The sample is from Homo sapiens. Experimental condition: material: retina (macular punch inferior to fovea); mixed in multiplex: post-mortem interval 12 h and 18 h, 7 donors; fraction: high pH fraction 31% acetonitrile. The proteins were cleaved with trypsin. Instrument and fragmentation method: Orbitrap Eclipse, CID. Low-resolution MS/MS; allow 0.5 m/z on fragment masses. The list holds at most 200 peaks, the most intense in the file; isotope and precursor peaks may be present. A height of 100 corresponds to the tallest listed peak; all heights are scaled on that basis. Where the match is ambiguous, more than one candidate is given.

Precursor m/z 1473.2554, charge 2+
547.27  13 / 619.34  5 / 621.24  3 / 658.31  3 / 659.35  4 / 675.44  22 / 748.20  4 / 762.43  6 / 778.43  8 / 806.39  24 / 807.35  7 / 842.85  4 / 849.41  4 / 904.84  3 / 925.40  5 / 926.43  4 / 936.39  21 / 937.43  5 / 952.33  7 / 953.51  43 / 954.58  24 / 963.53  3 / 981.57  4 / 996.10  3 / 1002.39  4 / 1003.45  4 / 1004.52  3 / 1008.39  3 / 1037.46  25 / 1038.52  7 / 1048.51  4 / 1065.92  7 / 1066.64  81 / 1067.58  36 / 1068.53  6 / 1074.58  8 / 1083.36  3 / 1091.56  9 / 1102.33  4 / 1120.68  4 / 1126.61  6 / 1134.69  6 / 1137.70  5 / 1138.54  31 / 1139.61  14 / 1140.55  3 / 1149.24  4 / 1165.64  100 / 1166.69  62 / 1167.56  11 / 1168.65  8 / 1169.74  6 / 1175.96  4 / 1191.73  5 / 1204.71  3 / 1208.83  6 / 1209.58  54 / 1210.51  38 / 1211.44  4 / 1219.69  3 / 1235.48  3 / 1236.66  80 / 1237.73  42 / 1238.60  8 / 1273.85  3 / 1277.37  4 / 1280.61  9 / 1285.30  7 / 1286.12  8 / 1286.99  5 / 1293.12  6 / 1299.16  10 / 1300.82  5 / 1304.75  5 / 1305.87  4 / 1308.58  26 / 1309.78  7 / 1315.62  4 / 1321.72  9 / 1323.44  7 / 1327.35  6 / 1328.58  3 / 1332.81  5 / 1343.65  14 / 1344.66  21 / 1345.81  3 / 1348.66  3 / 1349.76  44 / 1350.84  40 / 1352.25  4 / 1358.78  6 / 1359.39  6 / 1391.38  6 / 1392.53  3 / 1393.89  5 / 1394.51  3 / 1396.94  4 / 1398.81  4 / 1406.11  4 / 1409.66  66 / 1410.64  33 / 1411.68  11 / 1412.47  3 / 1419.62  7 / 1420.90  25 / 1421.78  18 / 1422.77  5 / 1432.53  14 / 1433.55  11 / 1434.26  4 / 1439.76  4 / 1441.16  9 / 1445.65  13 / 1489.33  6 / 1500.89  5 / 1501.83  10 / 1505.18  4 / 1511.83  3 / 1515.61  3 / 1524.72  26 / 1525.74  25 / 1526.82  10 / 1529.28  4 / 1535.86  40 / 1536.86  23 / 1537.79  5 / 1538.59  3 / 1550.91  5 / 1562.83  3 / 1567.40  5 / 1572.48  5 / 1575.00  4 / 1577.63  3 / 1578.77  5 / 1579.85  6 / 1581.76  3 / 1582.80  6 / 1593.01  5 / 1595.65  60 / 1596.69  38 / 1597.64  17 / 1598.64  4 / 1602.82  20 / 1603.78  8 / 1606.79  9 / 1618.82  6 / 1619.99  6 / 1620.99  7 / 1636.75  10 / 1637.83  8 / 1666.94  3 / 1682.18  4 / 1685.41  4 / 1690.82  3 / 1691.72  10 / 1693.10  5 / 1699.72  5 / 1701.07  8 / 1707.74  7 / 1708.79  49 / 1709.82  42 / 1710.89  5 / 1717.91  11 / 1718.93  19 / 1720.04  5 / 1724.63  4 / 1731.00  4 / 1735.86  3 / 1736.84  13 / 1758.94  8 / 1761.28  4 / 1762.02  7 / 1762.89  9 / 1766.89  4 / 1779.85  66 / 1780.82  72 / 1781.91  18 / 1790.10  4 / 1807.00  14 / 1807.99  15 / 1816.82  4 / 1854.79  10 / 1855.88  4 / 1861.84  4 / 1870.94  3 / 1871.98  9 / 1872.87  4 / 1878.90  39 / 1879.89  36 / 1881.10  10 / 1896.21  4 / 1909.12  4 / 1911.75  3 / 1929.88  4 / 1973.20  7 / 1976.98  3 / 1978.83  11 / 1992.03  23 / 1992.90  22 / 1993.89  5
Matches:
- [+304.2071]-LEQMFLVALADTVATTSTELDESR selected as M+1, speculative, 30%
- something unlisted, fair, 70%
Neutral mass: 2944.496 Da (M+1 peak)
Identified fragments:
b2: 547.27
y5: 619.34
b3-17: 658.31
b3: 675.44
a4: 778.43
b4: 806.39
b4 iso1: 807.35
y7: 849.41
y8: 936.39
y8 iso1: 937.43
b5: 953.51
b5 iso1: 954.58
y9: 1037.46
b6: 1066.64
b6 iso1: 1067.58
a7: 1137.70
y10: 1138.54
y10 iso1: 1139.61
b7: 1165.64
b7 iso1: 1166.69
y11: 1209.58
y11 iso1: 1210.51
b8-17: 1219.69
b8: 1236.66
b8 iso1: 1237.73
y12: 1308.58
y12 iso1: 1309.78
a9: 1321.72
b9-17: 1332.81
b9: 1349.76
b9 iso1: 1350.84
y13: 1409.66
y13 iso1: 1410.64
b10: 1420.90
b10 iso1: 1421.78
y14: 1524.72
y14 iso1: 1525.74
b11: 1535.86
b11 iso1: 1536.86
y15: 1595.65
y15 iso1: 1596.69
b12-18: 1618.82
b12-18 iso1: 1619.99
b12: 1636.75
b12 iso1: 1637.83
y16-18: 1690.82
y16: 1708.79
y16 iso1: 1709.82
b13-18: 1717.91
b13-17: 1718.93
b13-17 iso1: 1720.04
b13: 1735.86
y17-17: 1762.89
y17: 1779.85
y17 iso1: 1780.82
b14: 1807.00
b14 iso1: 1807.99
y18-17: 1861.84
y18: 1878.90
y18 iso1: 1879.89
y19: 1992.03
y19 iso1: 1992.90